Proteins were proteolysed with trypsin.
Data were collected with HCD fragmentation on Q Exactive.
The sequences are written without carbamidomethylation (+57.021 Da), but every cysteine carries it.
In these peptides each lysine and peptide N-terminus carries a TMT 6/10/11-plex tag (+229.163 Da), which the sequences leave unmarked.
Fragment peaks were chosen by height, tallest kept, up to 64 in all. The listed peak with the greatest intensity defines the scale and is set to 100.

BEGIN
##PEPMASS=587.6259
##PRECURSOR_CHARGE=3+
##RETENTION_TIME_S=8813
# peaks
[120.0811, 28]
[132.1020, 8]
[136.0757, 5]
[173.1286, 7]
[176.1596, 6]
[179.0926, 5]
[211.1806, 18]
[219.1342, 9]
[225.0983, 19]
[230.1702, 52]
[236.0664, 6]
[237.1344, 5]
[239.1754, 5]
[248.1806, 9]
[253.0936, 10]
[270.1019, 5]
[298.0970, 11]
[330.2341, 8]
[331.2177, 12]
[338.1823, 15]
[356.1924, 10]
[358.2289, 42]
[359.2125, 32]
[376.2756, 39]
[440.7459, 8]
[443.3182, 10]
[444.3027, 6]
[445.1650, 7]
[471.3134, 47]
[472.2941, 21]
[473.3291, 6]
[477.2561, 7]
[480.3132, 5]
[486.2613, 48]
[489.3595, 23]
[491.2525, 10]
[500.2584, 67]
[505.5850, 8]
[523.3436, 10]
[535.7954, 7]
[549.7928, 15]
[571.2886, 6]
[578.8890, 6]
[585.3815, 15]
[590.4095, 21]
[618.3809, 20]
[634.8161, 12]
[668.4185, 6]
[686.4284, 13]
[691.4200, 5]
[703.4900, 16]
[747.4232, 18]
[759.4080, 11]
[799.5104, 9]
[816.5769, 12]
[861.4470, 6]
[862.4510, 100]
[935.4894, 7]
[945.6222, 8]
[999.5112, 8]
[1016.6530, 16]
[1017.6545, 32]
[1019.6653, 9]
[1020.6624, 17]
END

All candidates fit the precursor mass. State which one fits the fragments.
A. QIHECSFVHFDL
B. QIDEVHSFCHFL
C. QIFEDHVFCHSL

Option C: QIFEDHVFCHSL.

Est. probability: 99%
Fragment annotation:
120.0811: immonium F
132.1020: y1
219.1342: y2
225.0983: int. HS
230.1702: cleaved tag
237.1344: int. HV
253.0936: int. DH
270.1019: int. CH-CO
298.0970: int. CH
330.2341: a1
338.1823: y3-H2O
356.1924: y3
358.2289: b1
443.3182: a2
445.1650: int. FCH
471.3134: b2
491.2525: b6-H2O²⁺
500.2584: b6²⁺
549.7928: b7²⁺
618.3809: b3
747.4232: b4
862.4510: b5
999.5112: b6